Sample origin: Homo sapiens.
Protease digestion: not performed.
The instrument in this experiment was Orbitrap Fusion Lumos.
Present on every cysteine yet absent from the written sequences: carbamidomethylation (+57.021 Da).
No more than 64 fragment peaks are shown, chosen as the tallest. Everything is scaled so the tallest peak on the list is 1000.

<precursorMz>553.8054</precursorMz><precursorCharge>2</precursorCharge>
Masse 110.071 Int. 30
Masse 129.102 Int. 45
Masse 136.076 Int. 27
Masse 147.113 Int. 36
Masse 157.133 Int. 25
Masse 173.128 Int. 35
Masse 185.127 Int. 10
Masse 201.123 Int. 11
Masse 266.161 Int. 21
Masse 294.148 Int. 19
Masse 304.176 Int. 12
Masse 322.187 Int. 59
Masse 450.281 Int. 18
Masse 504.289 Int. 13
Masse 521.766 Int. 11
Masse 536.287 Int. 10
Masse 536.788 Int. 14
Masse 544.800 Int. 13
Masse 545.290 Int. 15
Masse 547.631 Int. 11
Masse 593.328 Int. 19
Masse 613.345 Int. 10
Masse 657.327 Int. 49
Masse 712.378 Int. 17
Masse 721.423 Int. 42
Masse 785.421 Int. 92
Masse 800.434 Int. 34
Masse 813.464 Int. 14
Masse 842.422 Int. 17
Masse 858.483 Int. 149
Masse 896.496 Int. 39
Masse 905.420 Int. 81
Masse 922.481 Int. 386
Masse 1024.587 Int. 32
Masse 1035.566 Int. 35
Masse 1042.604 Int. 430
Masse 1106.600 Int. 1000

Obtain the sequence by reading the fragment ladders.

With a charge of 2+, the precursor at m/z 553.8054 amounts to 1105.596 Da as a neutral molecule.

We read the y series from the C-terminus, starting from water plus a proton (19.018):
y1 147.113: +128.095 = K
y2 294.148: +147.035 = M(+15.99)
y? 657.327: +363.179 = a gap, not read here
y? 785.421: +128.094 = K
y? 922.481: +137.060 = H
y? 1035.566: +113.085 = L/I
What remains between the final y ion and the whole peptide (MH+)? 71.04 = A

Take a proton (1.007) as the start and read the b series from the N-terminus:
b2 185.127: +184.120 = possibly A + L/I (order not shown)
b3 322.187: +137.060 = H
b4 450.281: +128.094 = K
b5 613.345: +163.064 = Y
b7 813.464: +200.119 = possibly L/I + S, or T + V (order not shown)
Final b -> MH+ less water: 275.13 = possibly F + Q, or K + M(+15.99) (order not shown)

These steps get as far as ALHKY(200.119 Da)M[Oxidation]K, leaving the gaps open. Read L as L or I.

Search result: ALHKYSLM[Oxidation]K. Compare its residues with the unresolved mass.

The gap of 200.119 is SL, calculated 200.116.
The peptide's calculated mass is 1105.595 Da.

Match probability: 0.99
Identified fragments: 147.11 y1, 294.15 y2, 657.33 y5, 785.42 y6, 922.48 y7, 1035.57 y8, 185.13 b2, 322.19 b3, 450.28 b4, 613.35 b5, 813.46 b7, 129.10 y1-H2O, 593.33 y5-CH4SO, 721.42 y6-CH4SO, 858.48 y7-CH4SO, 304.18 b3-H2O, 896.50 b8-CH4SO, 157.13 a2, 544.80 prec-H2O^2, 545.29 prec-NH3^2, 1106.60 prec, 110.07 imm. H, 136.08 imm. Y